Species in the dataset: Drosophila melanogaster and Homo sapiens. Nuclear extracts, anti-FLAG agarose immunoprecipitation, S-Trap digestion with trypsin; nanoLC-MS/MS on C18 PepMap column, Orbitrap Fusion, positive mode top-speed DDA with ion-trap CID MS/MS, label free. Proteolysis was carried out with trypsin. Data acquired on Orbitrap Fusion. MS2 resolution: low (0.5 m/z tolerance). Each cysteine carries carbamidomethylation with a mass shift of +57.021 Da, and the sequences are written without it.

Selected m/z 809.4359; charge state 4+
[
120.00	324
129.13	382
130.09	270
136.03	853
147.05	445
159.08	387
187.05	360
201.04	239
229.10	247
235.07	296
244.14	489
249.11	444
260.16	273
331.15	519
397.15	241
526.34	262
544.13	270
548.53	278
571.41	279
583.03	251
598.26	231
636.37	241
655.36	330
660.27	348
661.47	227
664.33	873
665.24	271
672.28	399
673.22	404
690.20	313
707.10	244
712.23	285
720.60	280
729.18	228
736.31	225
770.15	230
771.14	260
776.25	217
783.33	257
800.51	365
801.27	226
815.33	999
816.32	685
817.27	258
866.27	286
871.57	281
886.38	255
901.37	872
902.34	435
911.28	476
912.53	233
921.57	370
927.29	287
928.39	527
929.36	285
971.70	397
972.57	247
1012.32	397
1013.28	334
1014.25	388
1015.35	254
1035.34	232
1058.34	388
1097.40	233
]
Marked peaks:
ion	m/z
imm Y	136.03
y1+	147.05
a2+	249.11
y2+	260.16
y3+	331.15
y5+	544.13
b5+	660.27
b13++	664.33
y6+	672.28
y7-NH3+	783.33
y7+	800.51
b17++	886.38
y8+	901.37
y8+ isotope	902.34
y26+++	911.28
b18-H2O++	912.53
b18++	921.57
b8+	927.29
Matches: {"YINLRPIGSGAQGIVCAAYDTITQQNVAIK": "90%"}
Modified residues: only the fixed ones | Molecular formula: C142H232N40O44S | Mass error: +8.6 ppm | Matched intensity: 35% | Bond coverage: 13 of 29 | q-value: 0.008 | Protein: Stress-activated protein kinase JNK (bsk, P92208) | Order taken from the database: Y1-L4, P6-G8, S9-G13, I14-A17, Y19-I22, N26-V27